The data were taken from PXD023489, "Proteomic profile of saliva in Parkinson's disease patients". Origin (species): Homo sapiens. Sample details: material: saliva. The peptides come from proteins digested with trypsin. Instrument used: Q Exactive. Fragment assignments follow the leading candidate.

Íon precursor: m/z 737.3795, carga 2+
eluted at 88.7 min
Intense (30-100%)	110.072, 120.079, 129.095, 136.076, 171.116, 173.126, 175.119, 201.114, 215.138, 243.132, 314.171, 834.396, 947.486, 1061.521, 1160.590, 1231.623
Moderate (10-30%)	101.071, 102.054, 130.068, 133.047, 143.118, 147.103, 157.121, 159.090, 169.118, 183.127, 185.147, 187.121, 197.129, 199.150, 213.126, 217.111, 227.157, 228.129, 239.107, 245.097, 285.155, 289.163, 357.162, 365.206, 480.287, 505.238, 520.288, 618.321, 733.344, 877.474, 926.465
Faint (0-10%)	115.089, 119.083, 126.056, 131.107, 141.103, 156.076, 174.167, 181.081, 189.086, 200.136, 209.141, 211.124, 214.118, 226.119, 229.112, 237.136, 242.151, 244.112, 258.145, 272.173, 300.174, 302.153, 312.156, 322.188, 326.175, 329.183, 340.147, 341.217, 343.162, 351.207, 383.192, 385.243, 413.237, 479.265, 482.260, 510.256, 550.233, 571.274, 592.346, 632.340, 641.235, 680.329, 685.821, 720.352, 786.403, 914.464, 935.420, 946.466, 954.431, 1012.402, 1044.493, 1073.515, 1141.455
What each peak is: 175.119: y1 +R; 289.163: y2 +N; 505.238: y4 +SE; 618.321: y5 +L; 733.344: y6 +D; 834.396: y7 +T; 947.486: y8 +I; 1061.521: y9 +N; 1160.590: y10 +V; 1231.623: y11 +A; 243.132: b2 +LE; 314.171: b3 +A; 413.237: b4 +V; 1044.493: y9-NH3; 510.256: b5-NH3; 215.138: a2; 385.243: a4; 285.155: AVN internal; 329.183: NIT internal; 102.054: E immonium
Ranking: {"LEAVNITDLSENR": "99%"}
Molecular formula: C61H104N18O24
Mass error: -1.8 ppm
Matched intensity: 37%
Bonds covered: 10 of 12
From protein: Interleukin-1 receptor antagonist protein (IL1RN, P18510)
Protein's organism: Homo sapiens
Cleavage: one end was not made by the enzyme
Residues the ladder does not order: L1-E2, S10-E11